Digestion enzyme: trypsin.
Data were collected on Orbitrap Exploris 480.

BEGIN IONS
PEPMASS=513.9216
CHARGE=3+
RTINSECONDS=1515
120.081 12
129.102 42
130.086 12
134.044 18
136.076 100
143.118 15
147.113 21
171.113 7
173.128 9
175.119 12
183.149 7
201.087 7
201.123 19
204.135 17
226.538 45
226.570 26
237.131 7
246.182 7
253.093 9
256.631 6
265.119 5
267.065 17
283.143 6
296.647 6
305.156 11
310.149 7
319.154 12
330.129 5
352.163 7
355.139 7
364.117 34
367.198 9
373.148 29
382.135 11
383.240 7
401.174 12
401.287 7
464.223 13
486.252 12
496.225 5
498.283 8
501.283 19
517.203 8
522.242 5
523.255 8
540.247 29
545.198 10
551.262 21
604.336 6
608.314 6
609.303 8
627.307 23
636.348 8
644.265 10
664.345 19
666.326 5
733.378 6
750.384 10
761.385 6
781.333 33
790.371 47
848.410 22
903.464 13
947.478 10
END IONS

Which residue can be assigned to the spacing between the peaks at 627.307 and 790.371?
Gap: 163.064 | Match: tyrosine (Y) | Residue mass: 163.063

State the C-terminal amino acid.
It is lysine (K).

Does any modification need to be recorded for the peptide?
Yes. To report: oxidation on M1.

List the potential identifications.
1. M[Oxidation]KYTPLYEDHVK: 0.99

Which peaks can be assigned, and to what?
129.102 y1-H2O
130.086 y1-NH3
136.076 imm Y
147.113 y1
246.182 y2
305.156 y5-H2O++
310.149 b5-H2O++
319.154 b5++
352.163 DHV internal
382.135 EDH internal
383.240 y3
522.242 b4-H2O
540.247 b4
545.198 YEDH internal
609.303 y5-H2O
627.307 y5
750.384 b6
790.371 y6
903.464 y7

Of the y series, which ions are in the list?
y1, y2, y3, y5, y6 and y7.

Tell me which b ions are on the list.
b4, b5 and b6.